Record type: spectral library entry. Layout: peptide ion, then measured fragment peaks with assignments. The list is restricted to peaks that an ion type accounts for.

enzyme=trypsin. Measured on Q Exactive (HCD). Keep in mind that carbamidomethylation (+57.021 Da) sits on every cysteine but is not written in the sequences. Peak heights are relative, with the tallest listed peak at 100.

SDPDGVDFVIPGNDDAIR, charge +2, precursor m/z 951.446
185.092 2 internal DP-CO
213.087 17 internal DP
263.103 3 internal DF
270.109 20 internal PDG
288.204 2 y2
300.117 2 b3
359.241 25 y3
362.170 4 internal VDF
369.178 17 internal PDGV
474.265 20 y4
484.203 21 internal PDGVD
499.178 5 internal PGNDD
571.235 3 b6
631.270 4 internal PDGVDF
760.354 12 y7
840.384 5 y8-NH3
857.413 100 y8
932.403 3 b9
970.497 31 y9
1069.560 16 y10
1216.626 14 y11
1331.657 18 y12
How sure: 0.99

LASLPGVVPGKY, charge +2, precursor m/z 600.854
185.129 34 b2
244.166 63 a3
254.150 100 b3-H2O
283.177 52 internal PGK
310.178 17 y2
353.220 21 internal PGVV
367.198 10 y3
367.238 9 b4-H2O
464.252 93 y4
563.319 5 y5
702.388 7 y7-NH3
816.466 21 y8
How sure: 0.99